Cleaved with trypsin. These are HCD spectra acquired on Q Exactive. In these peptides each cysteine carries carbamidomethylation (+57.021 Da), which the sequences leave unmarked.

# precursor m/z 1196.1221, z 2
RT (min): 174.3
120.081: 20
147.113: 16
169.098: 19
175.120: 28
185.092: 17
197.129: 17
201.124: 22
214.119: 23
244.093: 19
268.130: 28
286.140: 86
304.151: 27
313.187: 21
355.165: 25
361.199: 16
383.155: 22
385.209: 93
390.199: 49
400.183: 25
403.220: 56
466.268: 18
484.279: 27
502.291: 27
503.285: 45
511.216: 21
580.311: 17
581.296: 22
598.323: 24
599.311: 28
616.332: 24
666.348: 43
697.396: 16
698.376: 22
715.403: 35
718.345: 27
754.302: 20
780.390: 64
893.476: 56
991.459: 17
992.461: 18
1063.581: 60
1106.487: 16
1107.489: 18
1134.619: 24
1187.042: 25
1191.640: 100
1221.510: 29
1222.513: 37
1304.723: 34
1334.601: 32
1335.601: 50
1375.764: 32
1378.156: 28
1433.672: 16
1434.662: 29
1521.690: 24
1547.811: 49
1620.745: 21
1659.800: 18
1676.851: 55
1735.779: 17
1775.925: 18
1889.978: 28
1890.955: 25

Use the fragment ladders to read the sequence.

The precursor appears at m/z 1196.1221 with charge 2+; its neutral mass is 2390.230 Da.

y series | from C-terminus | start H2O + H+ (19.018):
y1 147.113: +128.095 = K
y3 390.199: +243.086 = a gap consistent with D + Q, or E + N, or G + W
y4 503.285: +113.086 = L/I
y5 666.348: +163.063 = Y
y6 780.390: +114.042 = N
y7 893.476: +113.086 = L/I
y9 1063.581: +170.105 = a gap consistent with A + V, or G + L/I
y10 1134.619: +71.038 = A
y11 1191.640: +57.021 = G
y12 1304.723: +113.083 = L/I
y13 1375.764: +71.041 = A
y15 1547.811: +172.047 = a gap consistent with D + G
y16 1676.851: +129.040 = E
y17 1775.925: +99.074 = V
y18 1889.978: +114.053 = N
Beyond the last y ion, up to the whole peptide (MH+): 501.26 = a gap, not read here

Starting from a proton (1.007), the b series reads from the N-terminus:
b 304.151: +303.144 = a gap consistent with M(+15.99) + R
b 403.220: +99.069 = V
b 502.291: +99.071 = V
b 616.332: +114.041 = N
b 715.403: +99.071 = V

Putting the steps together: [303.144 Da]VVNVE[172.047 Da]ALGA[170.105 Da]LNYL[243.086 Da]K. This is not a full sequence. Read L as L or I.

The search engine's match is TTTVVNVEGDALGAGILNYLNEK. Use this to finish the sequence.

- TTT: calculated 303.143, observed 303.144
- GD: calculated 172.048, observed 172.047
- GI: calculated 170.106, observed 170.105
- NE: calculated 243.086, observed 243.086
The peptide's calculated mass is 2390.233 Da.

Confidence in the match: near certain, 99%
Interpreted peaks: y1+ +K = 147.113, y3+ +NE = 390.199, y4+ +L = 503.285, y5+ +Y = 666.348, y6+ +N = 780.390, y7+ +L = 893.476, y9+ +GI = 1063.581, y10+ +A = 1134.619, y11+ +G = 1191.640, y12+ +L = 1304.723, y13+ +A = 1375.764, y15+ +GD = 1547.811, y16+ +E = 1676.851, y17+ +V = 1775.925, y18+ +N = 1889.978, b3+ +TTT = 304.151, b4+ +V = 403.220, b5+ +V = 502.291, b6+ +N = 616.332, b7+ +V = 715.403, b2-H2O+ = 185.092, b3-H2O+ = 286.140, b4-H2O+ = 385.209, b5-H2O+ = 484.279, b6-H2O+ = 598.323, b6-NH3+ = 599.311, b7-H2O+ = 697.396, b7-NH3+ = 698.376, int TV = 201.124, int VN = 214.119, int NE = 244.093, int VVN = 313.187, int NVEG = 400.183